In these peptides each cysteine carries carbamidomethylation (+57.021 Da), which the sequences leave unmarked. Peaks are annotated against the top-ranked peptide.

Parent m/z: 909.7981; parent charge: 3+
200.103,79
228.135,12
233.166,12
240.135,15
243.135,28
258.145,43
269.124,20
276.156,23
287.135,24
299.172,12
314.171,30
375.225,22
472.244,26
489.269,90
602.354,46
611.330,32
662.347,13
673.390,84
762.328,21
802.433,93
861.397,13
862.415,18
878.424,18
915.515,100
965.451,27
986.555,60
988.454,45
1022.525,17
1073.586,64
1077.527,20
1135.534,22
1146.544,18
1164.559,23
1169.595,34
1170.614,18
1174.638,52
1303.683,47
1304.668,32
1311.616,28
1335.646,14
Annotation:
b2	200.103
internal LN	228.135
internal IE	243.135
y2-18	258.145
b3-18	269.124
y2	276.156
b3	287.135
internal ALN	299.172
internal ALE	314.171
y3	375.225
y4-17	472.244
y4	489.269
y5	602.354
y6	673.390
y7	802.433
b16-18^2+	862.415
y8	915.515
y9	986.555
y10	1073.586
b10	1077.527
b11-18	1146.544
b11	1164.559
y11	1174.638
y12	1303.683
b12	1311.616
Suggested sequence: AQSYAEKEGLSFIETSALEALNVEK
Confidence in the match: secure
Also possible: none
Chemical formula: C120H191N29O43
Mass error: +2.7 ppm
Intensity explained: 76%
Cleavages seen: 16 of 24
Peptide ends: one end was not made by the enzyme

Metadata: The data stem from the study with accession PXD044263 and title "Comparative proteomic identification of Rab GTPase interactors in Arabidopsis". The sample was obtained from Arabidopsis thaliana. Experimental condition: strain: Col-0; material: roots; treatment: naphthyl acetic acid; dose: 5 µM; time: 3 days after treatment (17 days growth); medium: 0.3x Murashige and Skoog, 1% sucrose, liquid; extract: anti-GFP co-immunoprecipitation of crosslinked microsomes. Digestion: trypsin. Spectra from Q Exactive.